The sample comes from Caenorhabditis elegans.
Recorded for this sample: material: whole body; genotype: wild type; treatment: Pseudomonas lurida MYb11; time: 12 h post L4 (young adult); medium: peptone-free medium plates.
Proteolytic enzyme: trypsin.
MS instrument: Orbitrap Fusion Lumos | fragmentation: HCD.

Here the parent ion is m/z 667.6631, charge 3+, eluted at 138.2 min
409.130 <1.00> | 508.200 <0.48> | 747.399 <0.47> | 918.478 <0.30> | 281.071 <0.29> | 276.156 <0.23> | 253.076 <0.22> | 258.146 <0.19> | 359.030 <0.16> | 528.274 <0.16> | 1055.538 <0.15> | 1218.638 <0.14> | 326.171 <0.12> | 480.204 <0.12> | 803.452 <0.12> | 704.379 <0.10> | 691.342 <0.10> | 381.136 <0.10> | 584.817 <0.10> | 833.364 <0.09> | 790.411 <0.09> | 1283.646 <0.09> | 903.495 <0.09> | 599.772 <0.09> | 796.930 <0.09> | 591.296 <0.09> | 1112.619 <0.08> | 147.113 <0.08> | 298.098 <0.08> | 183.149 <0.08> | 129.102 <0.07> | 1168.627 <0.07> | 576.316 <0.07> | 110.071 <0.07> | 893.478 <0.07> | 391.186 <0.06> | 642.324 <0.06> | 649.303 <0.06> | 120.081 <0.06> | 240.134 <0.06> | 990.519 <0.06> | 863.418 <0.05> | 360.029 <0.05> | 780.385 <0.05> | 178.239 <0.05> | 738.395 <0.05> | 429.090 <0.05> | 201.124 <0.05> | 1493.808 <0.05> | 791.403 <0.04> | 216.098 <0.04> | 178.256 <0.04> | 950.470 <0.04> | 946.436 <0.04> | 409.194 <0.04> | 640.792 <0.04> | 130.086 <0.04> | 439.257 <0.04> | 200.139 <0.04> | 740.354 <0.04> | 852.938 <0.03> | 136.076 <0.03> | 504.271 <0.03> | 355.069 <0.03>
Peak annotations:
- 147.11: y1 +K
- 276.16: y2 +E
- 391.19: y3 +D
- 504.27: y4 +L
- 591.30: y5 +S
- 704.38: y6 +L
- 803.45: y7 +V
- 918.48: y8 +D
- 1055.54: y9 +H
- 528.27: y9^2+
- 1168.63: y10 +L
- 584.82: y10^2+
- 1283.65: y11 +D
- 642.32: y11^2+
- 1493.81: y13 +PI
- 747.40: y13^2+
- 796.93: y14^2+ +V
- 281.07: b2 +C[Pyro-carbamidomethyl]H
- 409.13: b3 +Q
- 508.20: b4 +V
- 833.36: b7 +PID
- 946.44: b8 +L
- 599.77: b10^2+ +HD
- 649.30: b11^2+ +V
- 863.42: b15^2+
- 129.10: y1-H2O
- 130.09: y1-NH3
- 258.15: y2-H2O
- 738.40: y13-H2O^2+
- 640.79: b11-NH3^2+
- 740.35: b13-H2O^2+
- 253.08: a2
- 381.14: a3
- 480.20: a4
- 201.12: int. LS
- 326.17: int. PID
- 439.26: int. PIDL
- 576.32: int. PIDLH
- 691.34: int. PIDLHD
- 110.07: imm. H
Best hit: C[Pyro-carbamidomethyl]HQVPIDLHDVLSLDEK
Confidence in the match: likely, 75%
Alternative assignments: none of these (unlikely, 25%)
Observed mass: 1999.967 Da